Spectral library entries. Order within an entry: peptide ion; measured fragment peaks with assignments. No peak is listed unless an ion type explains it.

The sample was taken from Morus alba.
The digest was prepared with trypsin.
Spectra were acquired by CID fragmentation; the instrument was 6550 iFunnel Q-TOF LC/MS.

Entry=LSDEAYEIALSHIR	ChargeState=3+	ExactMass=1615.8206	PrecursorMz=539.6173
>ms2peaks
(86.096 1.000) immonium L/I
(173.126 0.087) a2
(175.117 0.048) y1
(201.124 0.160) b2
(403.143 0.054) internal SDEA
(425.263 0.045) y3
(512.291 0.059) y4
(551.302 0.096) y9²⁺
(625.367 0.055) y5
(651.345 0.061) y11²⁺
(696.416 0.047) y6
(708.865 0.132) y12²⁺
(709.364 0.220) y12²⁺ iso1
(752.369 0.122) y13²⁺
(752.873 0.143) y13²⁺ iso1
(938.540 0.067) y8
END
Confidence in the match: 99%

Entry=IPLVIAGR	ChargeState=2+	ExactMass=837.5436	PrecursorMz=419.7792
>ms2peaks
(70.064 0.885) immonium P
(86.096 0.483) immonium L/I
(183.148 0.221) a2
(211.143 0.100) b2
(232.136 0.103) y2
(363.237 1.000) y7²⁺
(416.260 0.264) y4
(423.300 0.161) b4
(515.324 0.256) y5
(607.420 0.065) b6
(628.406 0.380) y6
(725.453 0.129) y7
END
Confidence in the match: 95%

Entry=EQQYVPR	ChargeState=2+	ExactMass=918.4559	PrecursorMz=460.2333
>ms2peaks
(84.045 0.116) immonium E-H2O
(175.119 0.238) y1
(258.107 0.074) b2
(272.170 1.000) y2
(368.159 0.281) b3-H2O
(371.240 0.208) y3
(386.166 0.038) b3
(531.221 0.152) b4-H2O
(534.303 0.271) y4
(630.279 0.147) b5-H2O
(662.357 0.255) y5
END
Confidence in the match: 98%

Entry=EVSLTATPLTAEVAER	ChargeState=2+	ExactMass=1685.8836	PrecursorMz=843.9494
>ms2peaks
(86.095 0.100) immonium L/I
(201.122 0.130) a2
(229.118 0.162) b2
(274.138 0.096) internal TAT
(298.135 0.217) b3-H2O
(302.133 0.096) internal TAE
(302.170 0.093) internal SLT
(316.145 0.192) b3
(375.198 0.093) y3
(383.230 0.101) internal ATPL
(387.226 0.107) internal LTAT
(401.237 0.188) internal VSLT
(411.221 0.101) b4-H2O
(474.260 0.122) y4
(512.273 0.171) b5-H2O
(530.284 0.105) b5
(583.313 0.141) b6-H2O
(601.320 0.074) b6
(674.343 0.064) y6
(684.355 0.329) b7-H2O
(702.360 0.142) b7
(834.942 0.357) prec-H2O²⁺
(985.529 1.000) y9
(1086.581 0.379) y10
(1157.606 0.262) y11
(1258.671 0.146) y12
(1458.770 0.058) y14
END
Confidence in the match: 99%

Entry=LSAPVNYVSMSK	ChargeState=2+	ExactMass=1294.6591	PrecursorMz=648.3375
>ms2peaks
(70.064 0.794) immonium P
(72.080 0.278) immonium V
(84.081 0.357) immonium K-NH3
(86.094 0.304) immonium L/I
(147.112 0.173) y1
(183.113 0.237) b2-H2O
(216.130 0.088) y2-H2O
(234.141 0.242) y2
(254.146 0.738) b3-H2O
(512.764 1.000) y9²⁺
(548.279 0.386) y10²⁺
(551.288 0.139) y5
(639.336 0.228) prec-H2O²⁺
(714.342 0.206) y6
(828.386 0.349) y7
(927.465 0.126) y8
(1024.524 0.340) y9
(1095.541 0.178) y10
(1182.565 0.145) y11
END
Confidence in the match: 99%